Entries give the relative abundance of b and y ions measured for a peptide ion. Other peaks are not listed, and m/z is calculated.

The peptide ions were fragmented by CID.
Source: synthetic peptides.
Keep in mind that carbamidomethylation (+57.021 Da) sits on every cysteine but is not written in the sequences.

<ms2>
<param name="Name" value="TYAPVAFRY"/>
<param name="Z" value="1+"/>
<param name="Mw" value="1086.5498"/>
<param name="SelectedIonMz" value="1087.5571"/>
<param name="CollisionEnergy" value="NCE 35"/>
<mz>336.155 338.182 433.208 485.251 532.277 556.288 603.314 655.356 750.382 752.409 823.446 906.483 986.509</mz>
<intensity>3.0 4.0 5.0 8.0 10.0 11.0 10.0 5.0 10.0 40.0 23.0 100.0 15.0</intensity>
<ann>"b3" "y2" "b4" "y3" "b5" "y4" "b6" "y5" "b7" "y6" "y7" "b8" "y8"</ann>
</ms2>

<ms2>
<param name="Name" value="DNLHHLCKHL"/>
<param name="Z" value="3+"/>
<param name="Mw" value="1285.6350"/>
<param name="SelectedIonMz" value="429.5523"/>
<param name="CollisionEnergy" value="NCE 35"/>
<mz>132.102 230.077 269.161 279.147 309.143 335.689 343.161 365.685 397.256 404.218 445.701 472.748 480.220 509.748 529.290 557.286 578.277 586.311 617.279 670.370 730.363 807.429 890.394 1018.489</mz>
<intensity>5.0 25.0 23.0 2.0 3.0 21.0 5.0 5.0 5.0 56.0 2.0 100.0 6.0 23.0 55.0 10.0 25.0 4.0 8.0 6.0 2.0 5.0 4.0 5.0</intensity>
<ann>"y1" "b2" "y2" "y4^2" "b5^2" "y5^2" "b3" "b6^2" "y3" "y6^2" "b7^2" "y7^2" "b4" "b8^2" "y8^2" "y4" "b9^2" "y9^2" "b5" "y5" "b6" "y6" "b7" "b8"</ann>
</ms2>

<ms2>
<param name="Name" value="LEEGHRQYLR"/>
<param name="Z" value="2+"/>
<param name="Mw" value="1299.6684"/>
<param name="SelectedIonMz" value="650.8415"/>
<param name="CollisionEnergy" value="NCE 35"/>
<mz>243.134 288.203 368.217 425.712 436.746 451.266 465.257 507.244 529.778 563.786 566.257 579.325 594.299 722.358 735.426 850.417 1013.480 1126.564</mz>
<intensity>3.0 2.0 1.0 2.0 5.0 4.0 61.0 7.0 100.0 8.0 3.0 12.0 4.0 6.0 1.0 3.0 4.0 23.0</intensity>
<ann>"b2" "y2" "y5^2" "b7^2" "y6^2" "y3" "y7^2" "b8^2" "y8^2" "b9^2" "b5" "y4" "y9^2" "b6" "y5" "b7" "b8" "b9"</ann>
</ms2>

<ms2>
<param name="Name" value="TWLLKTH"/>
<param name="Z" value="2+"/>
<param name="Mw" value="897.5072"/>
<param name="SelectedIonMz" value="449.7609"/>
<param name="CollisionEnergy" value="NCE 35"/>
<mz>156.077 257.124 288.134 306.197 372.226 385.219 399.237 401.218 498.303 514.302 611.388 642.397 743.445</mz>
<intensity>4.0 6.0 63.0 17.0 3.0 13.0 11.0 13.0 36.0 3.0 100.0 1.0 4.0</intensity>
<ann>"y1" "y2" "b2" "y5^2" "b6^2" "y3" "y6^2" "b3" "y4" "b4" "y5" "b5" "b6"</ann>
</ms2>

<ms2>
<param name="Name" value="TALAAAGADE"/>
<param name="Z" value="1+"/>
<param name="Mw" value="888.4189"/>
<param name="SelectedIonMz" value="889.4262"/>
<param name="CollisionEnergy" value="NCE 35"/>
<mz>263.087 357.213 391.146 428.250 462.183 499.287 533.220 556.309 604.257 627.346 717.341 742.373</mz>
<intensity>1.0 3.0 2.0 19.0 32.0 37.0 37.0 29.0 26.0 88.0 25.0 100.0</intensity>
<ann>"y2" "b4" "y4" "b5" "y5" "b6" "y6" "b7" "y7" "b8" "y8" "b9"</ann>
</ms2>

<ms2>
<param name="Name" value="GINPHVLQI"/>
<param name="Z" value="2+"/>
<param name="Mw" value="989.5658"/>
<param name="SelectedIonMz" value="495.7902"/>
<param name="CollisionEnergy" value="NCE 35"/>
<mz>171.113 260.160 285.156 373.245 382.208 410.737 430.243 467.279 472.313 519.267 609.372 618.336 706.425 731.420 820.468 859.478</mz>
<intensity>10.0 9.0 12.0 10.0 2.0 21.0 100.0 2.0 13.0 3.0 4.0 5.0 28.0 21.0 42.0 41.0</intensity>
<ann>"b2" "y2" "b3" "y3" "b4" "y7^2" "b8^2" "y8^2" "y4" "b5" "y5" "b6" "y6" "b7" "y7" "b8"</ann>
</ms2>

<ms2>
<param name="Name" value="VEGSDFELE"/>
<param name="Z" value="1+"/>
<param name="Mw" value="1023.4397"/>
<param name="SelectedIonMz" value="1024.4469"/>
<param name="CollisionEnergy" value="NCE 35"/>
<mz>390.187 488.199 537.255 635.267 652.282 739.314 764.310 796.336 877.394 925.379</mz>
<intensity>4.0 6.0 5.0 13.0 1.0 1.0 53.0 16.0 100.0 3.0</intensity>
<ann>"y3" "b5" "y4" "b6" "y5" "y6" "b7" "y7" "b8" "y8"</ann>
</ms2>

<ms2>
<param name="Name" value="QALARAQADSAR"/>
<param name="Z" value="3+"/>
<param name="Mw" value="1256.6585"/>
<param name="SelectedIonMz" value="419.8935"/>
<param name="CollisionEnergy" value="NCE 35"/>
<mz>200.103 260.130 306.185 333.188 359.678 437.728 448.215 473.247 519.252 529.789 565.307 611.362 647.311</mz>
<intensity>3.7 3.7 3.7 22.2 7.4 62.9 18.5 66.7 37.0 100.0 7.4 3.7 3.7</intensity>
<ann>"b2" "y5^2" "b6^2" "y3" "y7^2" "y8^2" "y4" "y9^2" "y5" "y10^2" "y11^2" "b6" "y6"</ann>
</ms2>

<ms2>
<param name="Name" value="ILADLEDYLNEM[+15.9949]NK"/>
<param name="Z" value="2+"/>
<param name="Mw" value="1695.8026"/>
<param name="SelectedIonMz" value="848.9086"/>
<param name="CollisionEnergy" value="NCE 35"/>
<mz>261.156 298.213 408.191 413.239 521.729 526.324 537.234 586.250 642.792 651.277 655.366 700.306 735.824 764.361 770.393 792.367 927.424 933.456 1042.451 1046.540 1160.583 1171.494 1284.578 1289.626 1399.605 1436.661 1470.642 1550.704</mz>
<intensity>3.0 4.0 19.0 18.0 2.0 18.0 27.0 1.0 3.0 100.0 24.0 4.0 24.0 52.0 30.0 12.0 45.0 40.0 77.0 53.0 16.0 79.0 21.0 21.0 24.0 10.0 32.0 7.0</intensity>
<ann>"y2" "b3" "y3" "b4" "y8^2" "b5" "y4" "y9^2" "y10^2" "y5" "b6" "y11^2" "y12^2" "y6" "b7" "y13^2" "y7" "b8" "y8" "b9" "b10" "y9" "y10" "b11" "y11" "b12" "y12" "b13"</ann>
</ms2>